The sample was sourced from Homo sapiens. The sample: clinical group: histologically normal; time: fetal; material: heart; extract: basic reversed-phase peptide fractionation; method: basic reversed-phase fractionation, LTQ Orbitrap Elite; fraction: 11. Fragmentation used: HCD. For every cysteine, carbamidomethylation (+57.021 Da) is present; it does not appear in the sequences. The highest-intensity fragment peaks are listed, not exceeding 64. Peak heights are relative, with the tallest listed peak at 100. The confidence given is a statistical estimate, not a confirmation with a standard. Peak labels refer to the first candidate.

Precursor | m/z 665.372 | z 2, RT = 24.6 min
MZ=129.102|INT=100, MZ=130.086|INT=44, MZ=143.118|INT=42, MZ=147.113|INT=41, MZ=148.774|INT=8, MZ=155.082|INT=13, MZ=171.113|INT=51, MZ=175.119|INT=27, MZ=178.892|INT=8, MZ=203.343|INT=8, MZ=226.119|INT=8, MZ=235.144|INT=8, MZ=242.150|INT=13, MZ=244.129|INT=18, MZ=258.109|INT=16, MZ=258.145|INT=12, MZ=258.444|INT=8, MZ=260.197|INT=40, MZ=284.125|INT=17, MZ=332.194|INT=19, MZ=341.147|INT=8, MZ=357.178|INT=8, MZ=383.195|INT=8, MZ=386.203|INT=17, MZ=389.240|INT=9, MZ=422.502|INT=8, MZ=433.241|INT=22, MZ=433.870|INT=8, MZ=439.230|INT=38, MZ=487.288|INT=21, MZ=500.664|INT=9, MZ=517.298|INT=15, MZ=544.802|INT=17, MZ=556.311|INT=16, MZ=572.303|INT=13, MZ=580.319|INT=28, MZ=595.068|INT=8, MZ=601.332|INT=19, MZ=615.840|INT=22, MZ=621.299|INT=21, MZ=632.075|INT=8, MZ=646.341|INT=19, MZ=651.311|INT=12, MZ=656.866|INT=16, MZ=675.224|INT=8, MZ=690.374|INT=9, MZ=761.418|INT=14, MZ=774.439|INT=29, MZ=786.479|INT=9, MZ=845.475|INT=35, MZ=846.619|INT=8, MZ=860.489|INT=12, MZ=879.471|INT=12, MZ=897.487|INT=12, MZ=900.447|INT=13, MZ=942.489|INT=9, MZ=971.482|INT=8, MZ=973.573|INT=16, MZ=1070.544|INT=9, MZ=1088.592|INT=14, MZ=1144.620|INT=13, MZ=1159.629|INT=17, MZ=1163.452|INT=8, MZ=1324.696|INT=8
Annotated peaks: y1-H2O (129.102), y1-NH3 (130.086), a2 (143.118), y1 (147.113), b2 (171.113), b3 (242.150), internal-DK (244.129), internal-EQ (258.109), internal-KE (258.145), y2 (260.197), b4 (357.178), internal-KEQ (386.203), y3 (389.240), y8²⁺ (487.288), y4 (517.298), y9²⁺ (544.802), b6 (556.311), y10²⁺ (580.319), y11²⁺ (615.840), y5 (646.341), prec-NH3²⁺ (656.866), y6 (774.439), y7 (845.475), y8 (973.573), b10 (1070.544), y9 (1088.592), y10 (1159.629)
Candidate peptides:
* VAADKAKEQELK (prob. 99%)
Mods: none
Monoisotopic mass: 1328.7300 Da
Cleavages seen: 11 of 11
From protein: Titin (TTN, Q8WZ42)
Position in protein: 481-492
Organism: Homo sapiens